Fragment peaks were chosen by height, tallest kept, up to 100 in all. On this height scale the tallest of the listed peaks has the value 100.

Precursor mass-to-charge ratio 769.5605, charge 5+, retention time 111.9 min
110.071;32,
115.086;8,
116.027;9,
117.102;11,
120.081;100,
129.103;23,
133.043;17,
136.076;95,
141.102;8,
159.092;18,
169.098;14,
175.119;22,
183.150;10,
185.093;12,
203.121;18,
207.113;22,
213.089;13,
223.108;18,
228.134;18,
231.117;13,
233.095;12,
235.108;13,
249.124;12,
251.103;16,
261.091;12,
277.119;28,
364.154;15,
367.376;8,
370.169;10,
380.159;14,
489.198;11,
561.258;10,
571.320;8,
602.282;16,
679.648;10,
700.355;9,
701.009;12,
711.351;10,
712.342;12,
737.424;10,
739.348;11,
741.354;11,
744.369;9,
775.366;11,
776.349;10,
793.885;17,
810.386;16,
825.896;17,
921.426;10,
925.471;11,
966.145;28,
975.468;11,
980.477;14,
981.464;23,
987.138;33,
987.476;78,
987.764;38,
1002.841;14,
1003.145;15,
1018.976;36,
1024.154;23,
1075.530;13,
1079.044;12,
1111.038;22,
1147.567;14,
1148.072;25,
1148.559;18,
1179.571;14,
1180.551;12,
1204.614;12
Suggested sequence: YSFEMVQPDFELHAISGEITNTHQFDRESLM[+15.9949]R
Posterior probability: 0.90
Modified residues: oxidation on M31
Monoisotopic mass: 3842.7669 Da
Bonds covered: 10 of 31
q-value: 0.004
From protein: Protocadherin Fat 4 (FAT4, Q6V0I7)
Position in protein: 1137-1168
Measured neutral mass: 3842.766 Da
Fragment assignments: 120.081 = immonium F, 136.076 = immonium Y, 987.476 = y25+++ isotope, 1018.976 = y17++, 987.138 = y25+++, 110.071 = immonium H, 1148.072 = y20-CH4SO++ isotope, 175.119 = y1+, 1111.038 = y19++, 223.108 = a2+, 825.896 = y13++, 793.885 = y13-CH4SO++, 251.103 = b2+, 602.282 = PDFEL internal, 364.154 = SFE internal, 1179.571 = y20++, 380.159 = b3-H2O+, 1147.567 = y20-CH4SO++, 1075.530 = y18++, 1180.551 = y9-NH3+, 233.095 = b2-H2O+, 1079.044 = y19-CH4SO++, 775.366 = y12++, 975.468 = y16++, 489.198 = PDFE internal, 679.648 = y17+++

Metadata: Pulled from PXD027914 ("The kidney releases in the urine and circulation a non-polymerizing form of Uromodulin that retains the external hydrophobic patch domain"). The biological material was derived from Homo sapiens. The sample was digested using trypsin. Note that fragmentation was by HCD.